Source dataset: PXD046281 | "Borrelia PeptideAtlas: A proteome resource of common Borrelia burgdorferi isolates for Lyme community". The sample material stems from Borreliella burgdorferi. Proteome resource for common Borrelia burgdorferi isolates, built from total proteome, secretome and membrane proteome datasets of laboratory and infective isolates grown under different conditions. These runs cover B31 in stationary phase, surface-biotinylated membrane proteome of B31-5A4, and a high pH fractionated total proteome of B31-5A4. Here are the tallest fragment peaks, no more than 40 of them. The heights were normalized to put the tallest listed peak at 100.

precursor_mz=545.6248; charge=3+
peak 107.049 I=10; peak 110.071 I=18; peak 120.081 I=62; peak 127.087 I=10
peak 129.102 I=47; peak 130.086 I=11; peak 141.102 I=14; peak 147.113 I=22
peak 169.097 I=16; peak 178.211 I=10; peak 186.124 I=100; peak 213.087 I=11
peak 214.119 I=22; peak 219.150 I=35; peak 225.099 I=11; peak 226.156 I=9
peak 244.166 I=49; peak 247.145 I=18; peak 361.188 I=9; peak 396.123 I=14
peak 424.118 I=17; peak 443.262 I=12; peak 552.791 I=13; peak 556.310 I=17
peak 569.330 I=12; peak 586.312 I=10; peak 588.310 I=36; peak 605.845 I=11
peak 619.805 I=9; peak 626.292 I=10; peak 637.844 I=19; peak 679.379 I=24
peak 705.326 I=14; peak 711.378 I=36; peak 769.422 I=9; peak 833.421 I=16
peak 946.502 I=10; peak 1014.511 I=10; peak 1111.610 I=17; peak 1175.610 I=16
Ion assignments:
- y1, 147.113
- y4, 443.262
- y6, 705.326
- y7, 833.421
- y8, 946.502
- y10²⁺, 552.791
- y11, 1175.610
- y12²⁺, 637.844
- y13²⁺, 711.378
- b2, 214.119
- b3, 361.188
- b6, 588.310
- y1-H2O, 129.102
- y1-NH3, 130.086
- y7-CH4SO, 769.422
- y11-CH4SO, 1111.610
- y12-CH4SO²⁺, 605.845
- y13-CH4SO²⁺, 679.379
- a2, 186.124
- internal-VF-CO, 219.150
- internal-VF, 247.145
- immonium F, 120.081
Proposed peptides:
- NVFVAGTLKDM[Oxidation]PQAK, 99%
Modified residues: oxidation on M11; Elemental formula: C72H119N19O22S; Monoisotopic mass: 1633.8498 Da; Precursor mass error: +1.7 ppm; Neutral mass: 1633.853 Da